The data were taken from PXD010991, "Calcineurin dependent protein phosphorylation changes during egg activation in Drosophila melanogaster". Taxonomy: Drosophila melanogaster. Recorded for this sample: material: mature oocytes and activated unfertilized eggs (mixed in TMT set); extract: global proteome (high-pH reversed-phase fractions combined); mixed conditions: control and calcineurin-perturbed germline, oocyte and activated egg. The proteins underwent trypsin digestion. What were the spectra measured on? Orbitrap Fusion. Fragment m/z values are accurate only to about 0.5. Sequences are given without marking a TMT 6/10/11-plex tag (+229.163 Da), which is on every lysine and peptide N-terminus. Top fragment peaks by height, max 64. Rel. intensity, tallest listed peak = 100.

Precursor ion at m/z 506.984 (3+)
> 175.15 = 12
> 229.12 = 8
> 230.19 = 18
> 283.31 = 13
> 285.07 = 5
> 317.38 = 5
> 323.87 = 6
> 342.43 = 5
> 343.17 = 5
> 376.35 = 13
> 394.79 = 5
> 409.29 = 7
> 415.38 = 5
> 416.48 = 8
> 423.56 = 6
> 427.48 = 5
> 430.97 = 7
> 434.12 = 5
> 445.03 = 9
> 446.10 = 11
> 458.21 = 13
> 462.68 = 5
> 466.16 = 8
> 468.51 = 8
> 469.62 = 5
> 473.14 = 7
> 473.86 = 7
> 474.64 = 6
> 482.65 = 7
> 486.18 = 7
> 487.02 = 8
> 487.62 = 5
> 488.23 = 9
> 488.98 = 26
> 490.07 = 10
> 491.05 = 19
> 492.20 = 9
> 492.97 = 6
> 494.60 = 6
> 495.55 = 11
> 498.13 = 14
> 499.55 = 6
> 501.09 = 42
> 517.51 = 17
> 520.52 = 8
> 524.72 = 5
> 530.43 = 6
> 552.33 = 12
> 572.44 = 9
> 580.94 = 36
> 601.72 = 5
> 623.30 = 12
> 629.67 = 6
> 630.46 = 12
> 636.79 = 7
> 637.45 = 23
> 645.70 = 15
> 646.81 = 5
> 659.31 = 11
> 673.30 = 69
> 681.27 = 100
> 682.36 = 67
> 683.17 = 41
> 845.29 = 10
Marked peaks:
y1: 175.15
y4: 416.48
y5: 517.51
y6: 630.46
y8^2: 423.56
b1: 317.38
b6^2: 552.33
b7^2: 580.94
b8^2: 637.45
b9^2: 673.30
y2-17: 229.12
prec-18^3: 501.09
Call: SKNTLTGLAR (0.99)
Modified residues: only the fixed ones; Theoretical neutral mass: 1517.9295 Da; Backbone bonds with an ion: 8 of 9; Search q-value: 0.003; Organism: Drosophila melanogaster; Measured neutral mass: 1517.930 Da; Order taken from the database: N3-T4